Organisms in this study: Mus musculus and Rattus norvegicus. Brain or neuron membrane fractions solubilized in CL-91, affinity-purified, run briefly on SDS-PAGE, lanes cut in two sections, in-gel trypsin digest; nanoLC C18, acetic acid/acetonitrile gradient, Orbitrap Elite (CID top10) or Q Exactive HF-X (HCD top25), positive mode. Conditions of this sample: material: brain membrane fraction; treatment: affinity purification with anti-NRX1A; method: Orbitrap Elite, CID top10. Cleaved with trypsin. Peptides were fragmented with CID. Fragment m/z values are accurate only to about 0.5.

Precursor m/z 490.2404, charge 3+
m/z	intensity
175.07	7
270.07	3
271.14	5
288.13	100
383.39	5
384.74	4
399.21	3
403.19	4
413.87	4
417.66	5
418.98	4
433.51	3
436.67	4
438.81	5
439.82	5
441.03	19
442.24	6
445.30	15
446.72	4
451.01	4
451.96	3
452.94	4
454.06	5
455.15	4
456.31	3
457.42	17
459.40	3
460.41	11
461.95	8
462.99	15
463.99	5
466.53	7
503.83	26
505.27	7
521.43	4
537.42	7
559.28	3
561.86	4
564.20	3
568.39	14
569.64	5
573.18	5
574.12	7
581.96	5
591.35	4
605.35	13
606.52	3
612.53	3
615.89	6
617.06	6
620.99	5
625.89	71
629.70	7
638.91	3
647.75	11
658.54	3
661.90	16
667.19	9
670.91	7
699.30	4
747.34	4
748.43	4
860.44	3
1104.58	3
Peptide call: AM(+15.99)DEKRFDEAIK - firm, 99%
Formula: C62H101N17O22S
Monoisotopic mass: 1467.7028 Da
Error: -2.3 ppm
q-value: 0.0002
Ions assigned:
175.07	7	?
270.07	3	?
271.14	5	?
288.13	100	y5^2
383.39	5	?
384.74	4	?
399.21	3	?
403.19	4	?
413.87	4	?
417.66	5	?
418.98	4	?
433.51	3	?
436.67	4	?
438.81	5	?
439.82	5	?
441.03	19	?
442.24	6	?
445.30	15	b4-H2O
446.72	4	?
451.01	4	?
451.96	3	?
452.94	4	?
454.06	5	?
455.15	4	?
456.31	3	?
457.42	17	?
459.40	3	?
460.41	11	y4
461.95	8	?
462.99	15	b4
463.99	5	b4 isotope
466.53	7	?
503.83	26	y8^2
505.27	7	b8^2
521.43	4	?
537.42	7	?
559.28	3	?
561.86	4	?
564.20	3	?
568.39	14	y9^2
569.64	5	?
573.18	5	?
574.12	7	?
581.96	5	?
591.35	4	b5
605.35	13	b10^2
606.52	3	?
612.53	3	?
615.89	6	?
617.06	6	?
620.99	5	?
625.89	71	y10^2
629.70	7	?
638.91	3	?
647.75	11	?
658.54	3	?
661.90	16	b11^2
667.19	9	?
670.91	7	?
699.30	4	y11^2
747.34	4	b6
748.43	4	?
860.44	3	?
1104.58	3	?